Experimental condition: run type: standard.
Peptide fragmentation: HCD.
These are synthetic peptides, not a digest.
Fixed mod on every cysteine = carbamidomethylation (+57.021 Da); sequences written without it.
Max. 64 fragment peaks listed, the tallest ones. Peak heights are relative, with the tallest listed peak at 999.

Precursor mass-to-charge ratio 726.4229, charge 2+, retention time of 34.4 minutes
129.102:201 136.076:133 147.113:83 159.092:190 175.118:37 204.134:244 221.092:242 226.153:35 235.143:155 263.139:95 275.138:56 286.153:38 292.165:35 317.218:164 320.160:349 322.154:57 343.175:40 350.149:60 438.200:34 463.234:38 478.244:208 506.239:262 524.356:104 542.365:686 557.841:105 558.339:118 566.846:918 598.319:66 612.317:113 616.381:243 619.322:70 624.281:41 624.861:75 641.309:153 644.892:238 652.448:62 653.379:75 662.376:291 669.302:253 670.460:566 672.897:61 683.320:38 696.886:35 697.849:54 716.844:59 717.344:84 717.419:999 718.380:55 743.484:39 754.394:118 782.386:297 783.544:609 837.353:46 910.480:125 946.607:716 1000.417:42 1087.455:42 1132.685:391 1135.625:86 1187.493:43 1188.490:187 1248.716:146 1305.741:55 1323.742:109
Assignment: YGVWYLKPKLGK, 99%
Mods: none; Monoisotopic mass: 1450.8337 Da; Precursor mass error: -1.7 ppm; Explained intensity: 81%; Bond coverage: 10 of 11; Observed mass: 1450.831 Da
Fragment matches:
* 129.102 = y1-H2O
* 136.076 = imm(Y)
* 147.113 = y1
* 159.092 = imm(W)
* 204.134 = y2
* 221.092 = b2
* 226.153 = internal-KP
* 286.153 = internal-VW
* 292.165 = a3
* 317.218 = y3
* 320.160 = b3
* 322.154 = internal-WY-CO
* 343.175 = internal-GVW
* 350.149 = internal-WY
* 463.234 = internal-WYL
* 478.244 = a4
* 506.239 = b4
* 542.365 = y5
* 558.339 = y9-NH3++
* 566.846 = y9++
* 616.381 = y10++
* 624.861 = b10++
* 641.309 = a5
* 644.892 = y11++
* 669.302 = b5
* 670.460 = y6
* 717.419 = precursor-H2O++
* 754.394 = a6
* 782.386 = b6
* 783.544 = y7
* 910.480 = b7
* 946.607 = y8
* 1132.685 = y9
* 1135.625 = b9
* 1248.716 = b10
* 1305.741 = b11